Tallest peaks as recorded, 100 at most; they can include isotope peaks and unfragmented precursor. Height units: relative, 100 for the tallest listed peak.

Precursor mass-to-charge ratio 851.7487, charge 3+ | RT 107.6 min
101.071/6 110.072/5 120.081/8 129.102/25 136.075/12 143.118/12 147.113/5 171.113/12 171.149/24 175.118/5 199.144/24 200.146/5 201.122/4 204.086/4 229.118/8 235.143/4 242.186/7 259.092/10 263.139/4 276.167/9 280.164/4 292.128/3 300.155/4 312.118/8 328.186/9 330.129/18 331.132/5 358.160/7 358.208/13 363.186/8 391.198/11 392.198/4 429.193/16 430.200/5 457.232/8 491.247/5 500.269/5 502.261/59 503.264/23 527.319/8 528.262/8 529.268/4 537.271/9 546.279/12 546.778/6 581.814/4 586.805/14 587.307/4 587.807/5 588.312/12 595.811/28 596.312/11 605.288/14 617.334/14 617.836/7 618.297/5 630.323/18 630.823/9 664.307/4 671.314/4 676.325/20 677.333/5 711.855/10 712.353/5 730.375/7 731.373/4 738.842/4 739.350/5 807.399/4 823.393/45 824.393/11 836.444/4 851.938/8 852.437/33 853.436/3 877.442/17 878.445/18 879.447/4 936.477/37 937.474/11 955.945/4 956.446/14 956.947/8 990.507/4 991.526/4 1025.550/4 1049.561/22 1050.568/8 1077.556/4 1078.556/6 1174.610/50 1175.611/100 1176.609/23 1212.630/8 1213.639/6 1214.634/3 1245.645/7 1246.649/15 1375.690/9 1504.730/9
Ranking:
  AVLKDPNDHTVC[Trioxidation]YLLFANQSEK 0.90
Modifications: trioxidation on C12 | Elemental formula: C111H173N29O38S | Theoretical neutral mass: 2552.2217 Da | Cleavages seen: 14 of 21 | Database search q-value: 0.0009 | From protein: NADH-cytochrome b5 reductase 3 (Cyb5r3, Q9DCN2) | Protein positions: 193-214 | Protein's organism: Mus musculus | Neutral mass: 2552.224 Da | Residues the ladder does not order: A1-V2, L3-D5, P6-H9, S20-E21
Annotated peaks: 101.071 [Imm-Q] | 110.072 [Imm-H] | 120.081 [Imm-F] | 129.102 [y1-H2O] | 136.075 [Imm-Y] | 143.118 [a2] | 147.113 [y1] | 171.113 [b2] | 363.186 [y3] | 491.247 [y4] | 527.319 [b5] | 537.271 [b10-H2O++] | 546.279 [b10++] | 546.778 [b10++ iso1] | 586.805 [b11-H2O++] | 587.307 [b11-H2O++ iso1] | 587.807 [b11-H2O++ iso2] | 595.811 [b11++] | 596.312 [b11++ iso1] | 605.288 [y5] | 664.307 [PNDHTV internal] | 671.314 [b12++] | 676.325 [y6] | 677.333 [y6 iso1] | 823.393 [y7] | 824.393 [y7 iso1] | 936.477 [y8] | 937.474 [y8 iso1] | 990.507 [b9] | 1049.561 [y9] | 1050.568 [y9 iso1] | 1212.630 [y10] | 1213.639 [y10 iso1] | 1214.634 [y10 iso2]

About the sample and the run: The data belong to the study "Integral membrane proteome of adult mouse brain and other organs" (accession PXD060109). This sample is of Mus musculus origin. The sample: genotype: wild type; material: lung; extract: integral membrane fraction (carbonate-extracted); time: adult. The proteins were cleaved with trypsin.